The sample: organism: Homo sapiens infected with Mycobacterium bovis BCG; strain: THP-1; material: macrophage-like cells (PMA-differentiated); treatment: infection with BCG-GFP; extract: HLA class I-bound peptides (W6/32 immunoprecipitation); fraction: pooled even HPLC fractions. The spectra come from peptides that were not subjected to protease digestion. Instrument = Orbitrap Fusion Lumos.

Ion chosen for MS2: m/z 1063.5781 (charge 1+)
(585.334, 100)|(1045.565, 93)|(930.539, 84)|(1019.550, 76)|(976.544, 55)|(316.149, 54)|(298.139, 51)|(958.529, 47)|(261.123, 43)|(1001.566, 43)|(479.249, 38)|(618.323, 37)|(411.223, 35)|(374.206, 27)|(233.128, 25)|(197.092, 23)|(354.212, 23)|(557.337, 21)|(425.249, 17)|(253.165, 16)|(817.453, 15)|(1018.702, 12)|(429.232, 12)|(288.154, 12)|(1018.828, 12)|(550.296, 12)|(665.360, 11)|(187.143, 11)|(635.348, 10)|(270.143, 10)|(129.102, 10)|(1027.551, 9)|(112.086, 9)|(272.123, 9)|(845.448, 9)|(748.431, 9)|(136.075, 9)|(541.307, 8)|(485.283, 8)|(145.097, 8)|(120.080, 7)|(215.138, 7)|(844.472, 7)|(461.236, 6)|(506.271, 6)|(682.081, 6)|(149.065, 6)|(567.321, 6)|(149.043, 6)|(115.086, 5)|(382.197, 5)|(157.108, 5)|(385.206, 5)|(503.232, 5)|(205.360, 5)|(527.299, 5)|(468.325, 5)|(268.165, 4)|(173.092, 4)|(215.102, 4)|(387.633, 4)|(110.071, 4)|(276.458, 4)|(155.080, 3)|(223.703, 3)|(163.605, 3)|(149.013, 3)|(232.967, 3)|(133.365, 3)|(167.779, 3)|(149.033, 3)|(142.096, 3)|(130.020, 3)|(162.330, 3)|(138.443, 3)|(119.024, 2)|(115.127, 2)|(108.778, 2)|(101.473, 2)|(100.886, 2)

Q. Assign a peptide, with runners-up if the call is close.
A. [Acetyl]-TATLRPYLS
Estimated confidence: 0.99

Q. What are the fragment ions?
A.
mz,ion
382.197,y3 +YLS
479.249,y4 +P
635.348,y5 +R
748.431,y6 +L
215.102,b2 +[Acetyl]-TA
316.149,b3 +T
429.232,b4 +L
585.334,b5 +R
845.448,b7 +PY
958.529,b8 +L
461.236,y4-H2O
618.323,y5-NH3
411.223,b4-H2O
567.321,b5-H2O
665.360,b6-NH3
288.154,a3
557.337,a5
817.453,a7
930.539,a8
1045.565,prec-H2O
374.206,internal-PYL
112.086,imm. R-NH3
136.075,imm. Y

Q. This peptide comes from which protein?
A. Actin-related protein 2/3 complex subunit 4 (ARPC4, P59998, Homo sapiens), residues 2 to 10.

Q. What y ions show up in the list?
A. y3, y4, y5 and y6.